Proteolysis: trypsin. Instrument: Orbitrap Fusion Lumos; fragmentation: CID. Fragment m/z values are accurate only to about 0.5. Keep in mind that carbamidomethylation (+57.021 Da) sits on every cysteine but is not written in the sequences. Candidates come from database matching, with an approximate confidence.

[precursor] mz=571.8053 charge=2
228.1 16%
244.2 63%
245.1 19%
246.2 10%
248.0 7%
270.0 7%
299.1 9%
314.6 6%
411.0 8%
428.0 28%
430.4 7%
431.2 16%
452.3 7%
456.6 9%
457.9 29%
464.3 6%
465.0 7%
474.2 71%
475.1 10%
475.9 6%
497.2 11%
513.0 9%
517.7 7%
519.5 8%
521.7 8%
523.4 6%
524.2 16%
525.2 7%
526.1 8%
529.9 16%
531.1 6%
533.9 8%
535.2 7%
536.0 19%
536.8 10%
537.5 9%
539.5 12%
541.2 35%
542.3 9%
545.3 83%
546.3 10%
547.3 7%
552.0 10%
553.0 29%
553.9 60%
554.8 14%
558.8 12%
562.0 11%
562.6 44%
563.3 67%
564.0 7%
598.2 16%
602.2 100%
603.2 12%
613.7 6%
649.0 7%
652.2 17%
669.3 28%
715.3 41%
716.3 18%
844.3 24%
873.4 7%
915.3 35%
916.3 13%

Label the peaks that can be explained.
b2 = 228.1; y2 = 248.0; b3 = 299.1; b4-NH3 = 411.0; b4 = 428.0; y4 = 474.2; y4 iso1 = 475.1; b5-NH3 = 524.2; b5-NH3 iso1 = 525.2; b5 = 541.2; b5 iso1 = 542.3; y5 = 545.3; y5 iso1 = 546.3; parent-H2O 2+ = 563.3; b6 = 598.2; y6 = 602.2; y6 iso1 = 603.2; b7-NH3 = 652.2; b7 = 669.3; y7 = 715.3; y7 iso1 = 716.3; y8 = 844.3; y9 = 915.3; y9 iso1 = 916.3

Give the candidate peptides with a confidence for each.
LNAELGAPETK, probability 99%